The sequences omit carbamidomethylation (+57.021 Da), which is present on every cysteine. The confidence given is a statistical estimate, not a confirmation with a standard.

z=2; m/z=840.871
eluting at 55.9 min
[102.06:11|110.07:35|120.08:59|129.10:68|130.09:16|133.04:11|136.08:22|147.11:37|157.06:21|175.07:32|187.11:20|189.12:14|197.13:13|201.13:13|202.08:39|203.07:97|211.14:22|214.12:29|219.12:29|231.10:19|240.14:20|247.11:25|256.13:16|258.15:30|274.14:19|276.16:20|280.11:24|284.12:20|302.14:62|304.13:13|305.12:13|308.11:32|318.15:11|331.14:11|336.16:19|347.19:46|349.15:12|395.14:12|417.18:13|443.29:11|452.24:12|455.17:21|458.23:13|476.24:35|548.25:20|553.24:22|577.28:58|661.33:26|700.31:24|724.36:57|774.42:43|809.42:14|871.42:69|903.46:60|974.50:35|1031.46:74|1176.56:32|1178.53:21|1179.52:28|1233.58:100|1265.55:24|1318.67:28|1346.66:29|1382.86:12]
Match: SDVNSFCFFTEAEK (99%)
Modified residues: only the fixed ones; Molecular formula: C74H105N17O26S; Monoisotopic mass: 1679.7137 Da; Intensity explained: 57%; Neutral mass: 1679.727 Da
Assignments: imm(E) = 102.06, imm(F) = 120.08, y1-H2O = 129.10, y1-NH3 = 130.09, imm(C(cam)) = 133.04, y1 = 147.11, a2 = 175.07, int NS = 202.08, b2 = 203.07, int VN = 214.12, int TE = 231.10, y2-H2O = 258.15, a3 = 274.14, y2 = 276.16, int FC-CO = 280.11, b3-H2O = 284.12, b3 = 302.14, int FC = 308.11, int NSF-H2O = 331.14, y3 = 347.19, int NSF = 349.15, int SFC = 395.14, int FCF = 455.17, y4-H2O = 458.23, y4 = 476.24, y5 = 577.28, y6 = 724.36, y7 = 871.42, y8 = 1031.46, y9 = 1178.53, y10 = 1265.55

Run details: Biological source: Homo sapiens. Sample details: clinical group: histologically normal; time: adult; material: liver; extract: basic reversed-phase peptide fractionation; method: basic reversed-phase fractionation, LTQ Orbitrap Velos; fraction: 08. Fragmentation was carried out by HCD.